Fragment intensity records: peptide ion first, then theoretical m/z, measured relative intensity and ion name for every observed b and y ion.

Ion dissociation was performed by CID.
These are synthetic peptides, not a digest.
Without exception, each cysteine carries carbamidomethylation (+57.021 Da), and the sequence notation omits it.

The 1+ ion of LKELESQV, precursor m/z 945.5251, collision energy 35
333.18 3 y_3
371.23 9 b_3
462.22 3 y_4
484.31 15 b_4
575.30 7 y_5
613.36 47 b_5
700.39 30 b_6
704.35 7 y_6
828.45 100 b_7
832.44 6 y_7

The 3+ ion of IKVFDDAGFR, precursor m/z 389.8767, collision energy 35
175.12 3 y_1
190.11 3 y_3++
225.63 13 y_4++
242.19 7 b_2
283.14 4 y_5++
302.18 13 b_5++
322.19 20 y_2
341.25 7 b_3
359.69 27 b_6++
379.21 100 y_3
414.19 5 y_7++
423.72 4 b_8++
450.25 19 y_4
463.72 15 y_8++
488.32 5 b_4
497.26 2 b_9++
527.77 44 y_9++
565.27 9 y_5
603.35 9 b_5
680.30 3 y_6
718.38 10 b_6
789.41 2 b_7

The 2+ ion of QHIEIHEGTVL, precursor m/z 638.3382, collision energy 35
231.17 11 y_2
266.12 7 b_2
332.22 4 y_3
379.21 9 b_3
379.70 2 b_6++
389.24 4 y_4
472.73 4 b_8++
505.78 70 y_9++
508.25 6 b_4
518.28 15 y_5
523.26 15 b_9++
572.79 81 b_10++
574.31 13 y_10++
621.34 100 b_5
655.34 43 y_6
758.39 7 b_6
768.43 33 y_7
887.44 4 b_7
897.47 44 y_8
944.46 2 b_8
1010.55 65 y_9
1045.51 4 b_9

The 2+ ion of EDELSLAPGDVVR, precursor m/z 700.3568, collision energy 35
373.26 1 y_3
374.12 4 b_3
487.20 4 b_4
488.28 1 y_4
545.30 2 y_5
574.24 4 b_5
578.32 1 y_11++
642.36 100 y_6
687.32 16 b_6
713.39 48 y_7
758.36 39 b_7
826.48 14 y_8
913.51 19 y_9
1026.59 3 y_10
1027.46 2 b_10
1126.53 1 b_11
1225.59 2 b_12

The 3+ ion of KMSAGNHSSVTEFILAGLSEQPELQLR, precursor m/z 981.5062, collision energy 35
288.20 1 y_2
416.26 3 y_3
500.24 1 b_10++
529.35 3 y_4
550.29 1 y_9++
589.28 1 b_6
615.28 2 b_12++
635.34 1 y_11++
658.39 3 y_5
670.86 2 y_12++
688.82 4 b_13++
726.34 4 b_7
727.40 3 y_13++
745.36 8 b_14++
755.44 45 y_6
783.95 2 y_14++
801.90 15 b_15++
813.37 3 b_8
837.42 31 b_16++
857.48 3 y_15++
865.93 18 b_17++
883.50 20 y_7
900.40 7 b_9
922.00 6 y_16++
922.47 38 b_18++
965.99 21 b_19++
972.53 5 y_17++
999.47 2 b_10
1012.54 18 y_8
1022.06 9 y_18++
1030.51 33 b_20++
1065.58 4 y_19++
1094.54 100 b_21++
1099.57 23 y_9
1100.52 11 b_11
1109.09 3 y_20++
1143.07 4 b_22++
1177.62 6 y_21++
1207.59 7 b_23++
1212.66 8 y_10
1229.56 3 b_12
1234.64 8 y_22++
1263.15 3 y_23++
1264.13 15 b_24++
1269.68 17 y_11
1298.67 5 y_24++
1328.16 21 b_25++
1340.72 10 y_12
1342.19 7 y_25++
1376.63 3 b_13
1384.70 18 b_26++
1407.71 2 y_26++
1453.80 2 y_13
1489.71 2 b_14

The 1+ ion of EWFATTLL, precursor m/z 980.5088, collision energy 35
518.32 3 y_5
534.23 4 b_4
635.28 8 b_5
665.39 5 y_6
736.33 21 b_6
849.41 100 b_7

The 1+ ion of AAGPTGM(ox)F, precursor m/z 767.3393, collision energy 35
313.12 2 y_2
370.14 1 y_3
398.20 2 b_5
455.22 6 b_6
568.24 25 y_5
602.26 21 b_7
625.27 100 y_6
696.30 3 y_7

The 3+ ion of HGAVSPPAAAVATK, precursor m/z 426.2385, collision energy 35
147.11 2 y_1
209.64 1 y_4++
226.62 2 b_5++
248.16 4 y_2
266.12 29 b_3
275.14 28 b_6++
280.67 6 y_6++
319.20 7 y_3
323.67 38 b_7++
359.19 29 b_8++
364.72 8 y_8++
365.19 12 b_4
394.71 30 b_9++
413.25 100 y_9++
418.27 43 y_4
430.22 3 b_10++
452.23 60 b_5
456.76 7 y_10++
479.76 5 b_11++
489.30 49 y_5
506.30 2 y_11++
515.28 6 b_12++
541.81 1 y_12++
549.28 8 b_6
560.34 28 y_6
565.80 5 b_13++
631.38 26 y_7
717.37 5 b_8
728.43 49 y_8

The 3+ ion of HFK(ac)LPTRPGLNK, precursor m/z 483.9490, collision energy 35
147.11 4 y_1
261.16 4 y_2
284.67 4 b_4++
285.13 24 b_2
383.72 7 b_6++
393.24 1 y_7++
431.26 8 y_4
441.76 12 y_8++
455.24 18 b_3
461.77 18 b_7++
498.30 6 y_9++
510.29 3 b_8++
528.31 7 y_5
538.80 6 b_9++
568.32 17 b_4
583.36 57 y_10++
595.35 27 b_10++
652.37 100 b_11++
656.89 100 y_11++
684.42 1 y_6
766.42 1 b_6
785.46 3 y_7
882.52 19 y_8
922.53 2 b_7
995.60 4 y_9
1019.58 4 b_8

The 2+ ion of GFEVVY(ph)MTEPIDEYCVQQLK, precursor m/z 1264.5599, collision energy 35
516.31 3 y_4
532.28 2 b_5
615.38 1 y_5
775.31 12 b_6
906.35 7 b_7
938.48 5 y_7
1007.39 8 b_8
1048.46 1 y_16++
1067.52 5 y_8
1097.99 1 y_17++
1136.44 33 b_9
1182.55 10 y_9
1233.49 3 b_10
1346.57 3 b_11
1392.68 100 y_11
1461.60 1 b_12
1521.73 14 y_12
1590.64 3 b_13
1622.77 10 y_13
1753.81 11 y_14
1996.84 4 y_15

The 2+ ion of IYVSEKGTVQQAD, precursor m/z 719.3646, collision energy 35
277.15 18 b_2
333.14 9 y_3
376.22 9 b_3
439.73 1 b_8++
461.20 25 y_4
463.26 4 b_4
488.24 3 y_9++
489.27 1 b_9++
531.76 5 y_10++
553.30 12 b_10++
560.27 14 y_5
581.29 24 y_11++
592.30 21 b_5
617.33 37 b_11++
652.85 100 b_12++
661.32 9 y_6
662.82 16 y_12++
777.41 9 b_7
846.43 11 y_8
878.46 20 b_8
975.47 7 y_9
977.53 71 b_9
1062.51 29 y_10
1105.59 37 b_10
1161.57 28 y_11
1233.65 5 b_11

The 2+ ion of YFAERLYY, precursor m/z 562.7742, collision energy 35
182.08 24 y_1
311.14 31 b_2
345.14 28 y_2
372.19 3 y_5++
382.18 9 b_3
390.71 2 b_6++
407.71 3 y_6++
458.23 48 y_3
472.24 54 b_7++
481.24 9 y_7++
511.22 4 b_4
614.33 7 y_4
667.32 10 b_5
743.37 11 y_5
780.40 34 b_6
814.41 100 y_6
943.47 60 b_7
961.48 4 y_7

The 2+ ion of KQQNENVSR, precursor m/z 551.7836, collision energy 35
175.12 7 y_1
257.16 12 b_2
262.15 27 y_2
361.22 9 y_3
385.22 4 b_3
423.71 4 y_7++
464.73 9 b_8++
475.26 46 y_4
487.74 52 y_8++
499.26 12 b_4
604.30 20 y_5
628.30 20 b_5
718.35 41 y_6
841.42 11 b_7
846.41 100 y_7
928.45 23 b_8
974.47 77 y_8

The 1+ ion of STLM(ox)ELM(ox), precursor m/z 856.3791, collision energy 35
279.14 2 y_2
408.18 4 y_3
449.21 8 b_4
555.22 24 y_4
578.25 33 b_5
668.30 26 y_5
691.33 100 b_6